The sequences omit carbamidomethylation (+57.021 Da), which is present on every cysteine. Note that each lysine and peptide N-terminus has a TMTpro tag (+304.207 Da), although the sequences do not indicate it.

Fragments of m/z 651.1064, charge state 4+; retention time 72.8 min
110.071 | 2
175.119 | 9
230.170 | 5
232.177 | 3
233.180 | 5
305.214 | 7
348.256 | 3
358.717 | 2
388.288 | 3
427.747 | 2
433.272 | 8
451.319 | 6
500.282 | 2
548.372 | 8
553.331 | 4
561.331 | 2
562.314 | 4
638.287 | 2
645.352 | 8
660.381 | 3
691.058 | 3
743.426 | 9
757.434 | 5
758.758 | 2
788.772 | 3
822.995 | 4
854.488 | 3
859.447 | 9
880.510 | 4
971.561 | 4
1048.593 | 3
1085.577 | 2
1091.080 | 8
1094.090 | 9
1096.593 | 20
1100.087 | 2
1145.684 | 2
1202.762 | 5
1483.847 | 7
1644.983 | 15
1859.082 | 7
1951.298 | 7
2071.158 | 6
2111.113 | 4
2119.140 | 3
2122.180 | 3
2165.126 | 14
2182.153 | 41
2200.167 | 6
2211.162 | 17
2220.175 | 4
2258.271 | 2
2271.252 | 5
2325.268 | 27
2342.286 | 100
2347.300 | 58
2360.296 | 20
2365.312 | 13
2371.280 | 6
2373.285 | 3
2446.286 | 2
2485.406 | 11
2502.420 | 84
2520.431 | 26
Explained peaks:
| m/z | ion |
|---|---|
| 175.119 | y1 |
| 1644.983 | y8 |
| 822.995 | y8 2+ |
| 880.510 | y9 2+ |
| 1859.082 | y10 |
| 433.272 | b1 |
| 562.314 | b2 |
| 971.561 | y11-H3PO4 2+ |
| 2071.158 | y12-H3PO4 |
| 645.352 | b3-H3PO4 |
| 859.447 | b5-H3PO4 |
| 2258.271 | b11-H3PO4 |
| 305.214 | cleaved tag |
Ranking: {"QET[+79.9663]VDCLKKFNAR": "90%"}
Elemental formula: C92[13C]21H189N24[15N]6O34PS
Monoisotopic mass: 2600.3967 Da
Precursor mass error: -0.1 ppm
Intensity explained: 13%
Backbone bonds with an ion: 6 of 12
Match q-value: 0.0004
Precursor neutral mass: 2600.396 Da
Stretches of unproven order: C6-A12

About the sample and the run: The sample originates from Rattus norvegicus. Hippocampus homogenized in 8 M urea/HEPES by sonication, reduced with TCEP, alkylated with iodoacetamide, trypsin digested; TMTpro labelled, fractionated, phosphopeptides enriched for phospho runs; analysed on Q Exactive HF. The sample: material: hippocampus; time: aged (70 weeks old at start); extract: phosphopeptide enrichment; tmt mix: ethanol gavage and water gavage rats; fraction: 4. The digest was prepared with trypsin. Measurements were performed with Q Exactive HF as the instrument.